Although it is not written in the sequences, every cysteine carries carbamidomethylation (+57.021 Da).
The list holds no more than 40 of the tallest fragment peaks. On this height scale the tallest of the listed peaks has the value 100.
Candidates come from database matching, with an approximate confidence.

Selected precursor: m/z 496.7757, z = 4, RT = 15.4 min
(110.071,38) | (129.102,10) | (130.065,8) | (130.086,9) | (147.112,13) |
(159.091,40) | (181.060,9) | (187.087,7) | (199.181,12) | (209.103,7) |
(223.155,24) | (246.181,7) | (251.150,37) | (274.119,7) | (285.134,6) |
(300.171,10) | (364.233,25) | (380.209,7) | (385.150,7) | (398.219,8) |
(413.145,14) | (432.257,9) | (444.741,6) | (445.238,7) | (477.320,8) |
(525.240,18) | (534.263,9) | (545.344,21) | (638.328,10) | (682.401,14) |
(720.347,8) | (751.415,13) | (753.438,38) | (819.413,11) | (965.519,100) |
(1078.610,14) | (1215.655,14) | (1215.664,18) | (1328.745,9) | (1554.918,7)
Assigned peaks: 965.52 [y8] | 159.09 [imm. W] | 753.44 [y6] | 110.07 [imm. H] | 251.15 [internal-LH] | 364.23 [internal-ILH] | 223.16 [internal-LH-CO] | 545.34 [y4] | 525.24 [b4-H2O] | 1215.66 [y10] | 682.40 [y5] | 1078.61 [y9] | 413.15 [b3-NH3] | 751.42 [b6-H2O] | 147.11 [y1] | 638.33 [b5-H2O] | 129.10 [y1-H2O] | 300.17 [internal-WL] | 534.26 [internal-PDAHL] | 432.26 [y3] | 130.09 [y1-NH3] | 1328.75 [y11] | 720.35 [internal-PDAHLW] | 477.32 [internal-LILH] | 1554.92 [y13] | 246.18 [y2] | 209.10 [internal-AH] | 445.24 [b7-NH3++] | 444.74 [b7-H2O++]
Assignment: QDWLILHIPDAHLWVK [firm]
Mods: none; Elemental formula: C96H142N24O22; Theoretical neutral mass: 1983.0731 Da; Mass error: +0.3 ppm; Explained intensity: 85%; Backbone bonds with an ion: 11 of 15; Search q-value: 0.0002; Residues the ladder does not order: Q1-W3, P9-D10

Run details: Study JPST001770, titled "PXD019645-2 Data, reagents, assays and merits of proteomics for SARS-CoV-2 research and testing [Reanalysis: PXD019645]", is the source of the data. The proteins had been digested by trypsin. Instrument for these spectra: Orbitrap Fusion Lumos.